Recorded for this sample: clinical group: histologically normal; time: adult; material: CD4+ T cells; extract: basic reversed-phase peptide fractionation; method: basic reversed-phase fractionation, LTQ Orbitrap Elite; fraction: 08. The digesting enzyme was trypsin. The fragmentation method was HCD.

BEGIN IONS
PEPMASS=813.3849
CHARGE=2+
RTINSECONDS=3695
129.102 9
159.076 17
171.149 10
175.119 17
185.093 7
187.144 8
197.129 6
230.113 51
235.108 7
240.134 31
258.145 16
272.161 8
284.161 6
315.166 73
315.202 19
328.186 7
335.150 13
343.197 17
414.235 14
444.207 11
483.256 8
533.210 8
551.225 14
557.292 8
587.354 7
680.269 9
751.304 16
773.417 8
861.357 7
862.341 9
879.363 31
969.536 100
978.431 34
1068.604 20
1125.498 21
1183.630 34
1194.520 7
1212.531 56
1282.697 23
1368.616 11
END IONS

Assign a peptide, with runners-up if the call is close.
(carb)-TLGVSFVQAESEC(cam)R
Assignment confidence: firm

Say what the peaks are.
y1 = 175.119; int(SF) = 235.108; b2-18 = 240.134; b2 = 258.145; b3 = 315.166; y2 = 335.150; b4 = 414.235; b5-18 = 483.256; y4-18 = 533.210; y4 = 551.225; y5 = 680.269; y6 = 751.304; y7-18 = 861.357; y7-17 = 862.341; y7 = 879.363; y8 = 978.431; y9 = 1125.498; y10-18 = 1194.520; y10 = 1212.531; y12 = 1368.616

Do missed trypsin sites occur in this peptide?
None.

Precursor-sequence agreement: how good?
The deviation from the calculated m/z of 813.3830 is +2.3 ppm.